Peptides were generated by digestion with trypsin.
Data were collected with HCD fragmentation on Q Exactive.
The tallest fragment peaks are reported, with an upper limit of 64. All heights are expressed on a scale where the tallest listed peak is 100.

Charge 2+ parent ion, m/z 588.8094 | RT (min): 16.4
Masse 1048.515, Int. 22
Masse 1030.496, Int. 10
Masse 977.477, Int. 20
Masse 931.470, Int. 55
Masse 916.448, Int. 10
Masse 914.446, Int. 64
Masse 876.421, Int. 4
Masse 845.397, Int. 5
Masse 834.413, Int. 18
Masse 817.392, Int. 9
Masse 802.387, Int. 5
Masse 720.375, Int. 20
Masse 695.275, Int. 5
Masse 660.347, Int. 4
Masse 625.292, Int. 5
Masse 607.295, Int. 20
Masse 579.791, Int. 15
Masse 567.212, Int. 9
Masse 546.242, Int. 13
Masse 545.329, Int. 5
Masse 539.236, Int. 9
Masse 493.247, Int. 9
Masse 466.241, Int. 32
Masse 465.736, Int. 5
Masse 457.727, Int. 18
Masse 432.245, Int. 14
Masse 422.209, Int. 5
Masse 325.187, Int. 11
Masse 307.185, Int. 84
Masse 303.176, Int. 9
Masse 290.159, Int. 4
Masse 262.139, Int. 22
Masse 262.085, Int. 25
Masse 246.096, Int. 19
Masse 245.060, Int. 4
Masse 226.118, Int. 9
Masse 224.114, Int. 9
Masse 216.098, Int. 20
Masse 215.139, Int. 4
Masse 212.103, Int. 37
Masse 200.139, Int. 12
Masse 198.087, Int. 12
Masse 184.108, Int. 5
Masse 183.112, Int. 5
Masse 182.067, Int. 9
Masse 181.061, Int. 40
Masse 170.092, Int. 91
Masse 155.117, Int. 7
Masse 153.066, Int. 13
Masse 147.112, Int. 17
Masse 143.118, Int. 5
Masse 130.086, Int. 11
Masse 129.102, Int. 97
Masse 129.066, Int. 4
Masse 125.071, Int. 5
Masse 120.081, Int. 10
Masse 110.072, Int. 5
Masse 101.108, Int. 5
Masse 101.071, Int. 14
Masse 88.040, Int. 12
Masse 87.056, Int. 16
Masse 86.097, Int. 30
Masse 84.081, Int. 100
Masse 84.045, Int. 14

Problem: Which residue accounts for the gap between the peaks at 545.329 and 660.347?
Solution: The residue matching the gap of 115.018 is aspartate (D), residue mass 115.027.

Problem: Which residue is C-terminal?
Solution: Lysine (K).

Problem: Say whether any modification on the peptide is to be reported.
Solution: Modifications to report: none.

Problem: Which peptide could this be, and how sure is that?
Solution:
- KATTDDLGIDK, 0.99

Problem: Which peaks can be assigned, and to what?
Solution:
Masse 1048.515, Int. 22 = y10
Masse 1030.496, Int. 10 = b10
Masse 977.477, Int. 20 = y9
Masse 931.470, Int. 55 = n/a
Masse 916.448, Int. 10 = n/a
Masse 914.446, Int. 64 = n/a
Masse 876.421, Int. 4 = y8
Masse 845.397, Int. 5 = n/a
Masse 834.413, Int. 18 = n/a
Masse 817.392, Int. 9 = n/a
Masse 802.387, Int. 5 = b8
Masse 720.375, Int. 20 = n/a
Masse 695.275, Int. 5 = n/a
Masse 660.347, Int. 4 = y6
Masse 625.292, Int. 5 = n/a
Masse 607.295, Int. 20 = n/a
Masse 579.791, Int. 15 = n/a
Masse 567.212, Int. 9 = n/a
Masse 546.242, Int. 13 = n/a
Masse 545.329, Int. 5 = y5
Masse 539.236, Int. 9 = n/a
Masse 493.247, Int. 9 = n/a
Masse 466.241, Int. 32 = n/a
Masse 465.736, Int. 5 = n/a
Masse 457.727, Int. 18 = n/a
Masse 432.245, Int. 14 = y4
Masse 422.209, Int. 5 = n/a
Masse 325.187, Int. 11 = n/a
Masse 307.185, Int. 84 = n/a
Masse 303.176, Int. 9 = n/a
Masse 290.159, Int. 4 = n/a
Masse 262.139, Int. 22 = y2
Masse 262.085, Int. 25 = n/a
Masse 246.096, Int. 19 = n/a
Masse 245.060, Int. 4 = n/a
Masse 226.118, Int. 9 = n/a
Masse 224.114, Int. 9 = n/a
Masse 216.098, Int. 20 = n/a
Masse 215.139, Int. 4 = n/a
Masse 212.103, Int. 37 = n/a
Masse 200.139, Int. 12 = b2
Masse 198.087, Int. 12 = n/a
Masse 184.108, Int. 5 = n/a
Masse 183.112, Int. 5 = b2-NH3
Masse 182.067, Int. 9 = n/a
Masse 181.061, Int. 40 = n/a
Masse 170.092, Int. 91 = n/a
Masse 155.117, Int. 7 = n/a
Masse 153.066, Int. 13 = n/a
Masse 147.112, Int. 17 = y1
Masse 143.118, Int. 5 = n/a
Masse 130.086, Int. 11 = y1-NH3
Masse 129.102, Int. 97 = y1-H2O
Masse 129.066, Int. 4 = n/a
Masse 125.071, Int. 5 = n/a
Masse 120.081, Int. 10 = n/a
Masse 110.072, Int. 5 = n/a
Masse 101.108, Int. 5 = a1
Masse 101.071, Int. 14 = n/a
Masse 88.040, Int. 12 = imm. D
Masse 87.056, Int. 16 = n/a
Masse 86.097, Int. 30 = imm. L/I
Masse 84.081, Int. 100 = imm. K-NH3
Masse 84.045, Int. 14 = n/a

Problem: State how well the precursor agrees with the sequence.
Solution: The calculated m/z comes out at 588.8090, for an error of +0.7 ppm.